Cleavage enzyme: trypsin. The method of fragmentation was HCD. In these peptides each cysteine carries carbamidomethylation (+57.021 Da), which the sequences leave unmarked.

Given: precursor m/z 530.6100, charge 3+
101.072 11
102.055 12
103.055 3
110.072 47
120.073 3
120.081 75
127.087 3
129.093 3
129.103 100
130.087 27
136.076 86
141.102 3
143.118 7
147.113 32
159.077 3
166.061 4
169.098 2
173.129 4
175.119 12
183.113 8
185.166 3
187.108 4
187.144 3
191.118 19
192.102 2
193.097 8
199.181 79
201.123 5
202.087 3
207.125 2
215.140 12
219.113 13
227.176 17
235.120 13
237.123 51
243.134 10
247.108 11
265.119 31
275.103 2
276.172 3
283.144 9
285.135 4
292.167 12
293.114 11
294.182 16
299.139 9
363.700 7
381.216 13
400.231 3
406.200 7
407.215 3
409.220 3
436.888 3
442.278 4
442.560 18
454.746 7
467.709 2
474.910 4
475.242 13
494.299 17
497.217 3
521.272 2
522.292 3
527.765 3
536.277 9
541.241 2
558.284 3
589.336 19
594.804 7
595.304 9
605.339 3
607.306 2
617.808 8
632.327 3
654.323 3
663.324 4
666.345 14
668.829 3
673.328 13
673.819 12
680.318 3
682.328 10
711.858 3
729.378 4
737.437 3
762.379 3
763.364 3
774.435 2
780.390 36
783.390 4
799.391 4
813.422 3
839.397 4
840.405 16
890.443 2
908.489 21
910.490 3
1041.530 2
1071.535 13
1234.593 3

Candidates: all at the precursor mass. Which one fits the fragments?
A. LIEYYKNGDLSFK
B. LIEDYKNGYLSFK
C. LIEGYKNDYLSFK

The answer is A. Ion types: b and y; matched: 13 for A, 8 for B and 8 for C.

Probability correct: 99%
Peak labels:
  147.11 y1
  294.18 y2
  381.22 y3
  494.30 y4
  666.35 y6
  780.39 y7
  908.49 y8
  454.75 y8++
  1071.54 y9
  536.28 y9++
  617.81 y10++
  682.33 y11++
  227.18 b2
  129.10 y1-H2O
  130.09 y1-NH3
  276.17 y2-H2O
  762.38 y7-H2O
  763.36 y7-NH3
  527.77 y9-NH3++
  673.33 y11-H2O++
  673.82 y11-NH3++
  199.18 a2
  173.13 int LS-CO
  183.11 int LS-H2O
  201.12 int LS
  215.14 int IE-CO
  243.13 int IE
  265.12 int EY-CO
  275.10 int EY-H2O
  292.17 int YK
  293.11 int EY
  406.20 int IEY
  102.06 imm E
  120.08 imm F
  136.08 imm Y